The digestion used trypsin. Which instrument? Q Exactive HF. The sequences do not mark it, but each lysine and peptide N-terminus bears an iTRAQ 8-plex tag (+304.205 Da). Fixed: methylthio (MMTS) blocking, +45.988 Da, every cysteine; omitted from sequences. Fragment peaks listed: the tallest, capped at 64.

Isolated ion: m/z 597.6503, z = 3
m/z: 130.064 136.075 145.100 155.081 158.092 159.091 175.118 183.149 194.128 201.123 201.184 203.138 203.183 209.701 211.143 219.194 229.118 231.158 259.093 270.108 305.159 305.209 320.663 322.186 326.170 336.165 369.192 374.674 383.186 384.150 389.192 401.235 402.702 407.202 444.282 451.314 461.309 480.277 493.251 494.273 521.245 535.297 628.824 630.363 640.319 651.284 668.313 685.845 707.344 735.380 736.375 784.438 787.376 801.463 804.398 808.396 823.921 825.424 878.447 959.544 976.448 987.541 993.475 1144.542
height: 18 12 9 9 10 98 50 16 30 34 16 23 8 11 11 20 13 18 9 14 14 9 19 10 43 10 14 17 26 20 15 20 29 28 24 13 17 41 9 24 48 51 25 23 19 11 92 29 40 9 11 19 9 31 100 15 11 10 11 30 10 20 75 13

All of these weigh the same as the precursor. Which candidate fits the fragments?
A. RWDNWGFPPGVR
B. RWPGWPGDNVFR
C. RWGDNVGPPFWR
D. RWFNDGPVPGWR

Candidate B.

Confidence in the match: near certain
Annotation: 804.398 is y7, 159.091 is W immonium, 535.297 is y4, 175.118 is y1, 707.344 is y6, 801.463 is b4, 959.544 is a5, 685.845 is b9²⁺, 402.702 is y7²⁺, 628.824 is b8²⁺, 494.273 is b5²⁺, 630.363 is b2-NH3, 987.541 is b5, 401.235 is b4²⁺, 384.150 is PGDN internal, 784.438 is b4-NH3, 231.158 is b1²⁺, 461.309 is b1, 270.108 is PGD internal, 305.159 is y2-NH3, 1144.542 is y10, 158.092 is y1-NH3, 322.186 is y2, 735.380 is b10²⁺, 305.209 is tag ion, 787.376 is y7-NH3, 155.081 is PG internal